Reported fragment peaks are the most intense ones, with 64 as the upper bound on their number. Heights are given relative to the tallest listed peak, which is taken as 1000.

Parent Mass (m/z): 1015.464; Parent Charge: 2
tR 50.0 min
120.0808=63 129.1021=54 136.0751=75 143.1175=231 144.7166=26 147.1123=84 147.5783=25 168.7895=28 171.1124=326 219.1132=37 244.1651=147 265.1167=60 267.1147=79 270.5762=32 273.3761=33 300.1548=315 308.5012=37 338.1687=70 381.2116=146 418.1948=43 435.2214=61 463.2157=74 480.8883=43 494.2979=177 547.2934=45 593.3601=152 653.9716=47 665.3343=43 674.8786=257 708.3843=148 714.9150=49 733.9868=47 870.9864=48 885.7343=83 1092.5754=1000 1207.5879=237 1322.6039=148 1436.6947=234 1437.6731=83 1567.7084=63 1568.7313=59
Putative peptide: GIEYMNDDPGMVDVLYAK, firm
Molecular formula: C89H136N20O30S2
Theoretical neutral mass: 2028.9173 Da
Matched intensity: 70%
Bond coverage: 12 of 17
Source protein: Activating signal cointegrator 1 complex subunit 1 (ASCC1, Q8N9N2)
Residues: 251-268
Protein's organism: Homo sapiens
Neutral mass: 2028.913 Da
Marked peaks: 129.1021 y1-H2O, 136.0751 imm(Y), 143.1175 a2, 147.1123 y1, 171.1124 b2, 300.1548 b3, 381.2116 y3, 435.2214 a4, 463.2157 b4, 494.2979 y4, 593.3601 y5, 708.3843 y6, 1092.5754 y10, 1207.5879 y11, 1322.6039 y12, 1436.6947 y13, 1567.7084 y14

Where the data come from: Organism(s): Homo sapiens. Fragmentation mode: HCD.